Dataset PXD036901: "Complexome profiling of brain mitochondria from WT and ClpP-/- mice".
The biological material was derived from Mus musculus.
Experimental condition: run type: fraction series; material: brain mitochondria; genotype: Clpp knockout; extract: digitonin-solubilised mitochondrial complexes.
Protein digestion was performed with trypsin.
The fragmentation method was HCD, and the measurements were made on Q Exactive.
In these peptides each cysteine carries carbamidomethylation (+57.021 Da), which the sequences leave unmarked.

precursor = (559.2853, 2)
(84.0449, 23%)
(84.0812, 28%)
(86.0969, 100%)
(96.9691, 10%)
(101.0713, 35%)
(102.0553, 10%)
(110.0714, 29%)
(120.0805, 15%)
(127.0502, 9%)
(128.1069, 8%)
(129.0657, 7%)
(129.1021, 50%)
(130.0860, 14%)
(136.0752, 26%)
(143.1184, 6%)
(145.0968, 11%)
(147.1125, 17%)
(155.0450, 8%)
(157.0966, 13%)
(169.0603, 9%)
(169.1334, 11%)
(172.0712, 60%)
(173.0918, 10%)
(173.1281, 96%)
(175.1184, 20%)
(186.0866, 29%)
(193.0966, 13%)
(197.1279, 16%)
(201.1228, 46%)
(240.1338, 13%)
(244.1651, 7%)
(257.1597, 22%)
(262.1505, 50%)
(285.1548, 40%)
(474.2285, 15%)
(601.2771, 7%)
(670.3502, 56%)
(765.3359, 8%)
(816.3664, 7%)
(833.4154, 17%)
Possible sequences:
1) GNIYPVPDSR | 99%
Chemical formula: C49H76N14O16; Calculated mass: 1116.5564 Da; Backbone bonds with an ion: 6 of 9; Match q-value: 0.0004; Observed mass: 1116.556 Da
Fragment assignments:
- 175.1184: y1+
- 262.1505: y2+
- 474.2285: y4+
- 670.3502: y6+
- 833.4154: y7+
- 172.0712: b2+
- 285.1548: b3+
- 155.0450: b2-NH3+
- 257.1597: a3+
- 169.1334: internal PV-CO
- 197.1279: internal PV
- 86.0969: imm. L/I
- 136.0752: imm. Y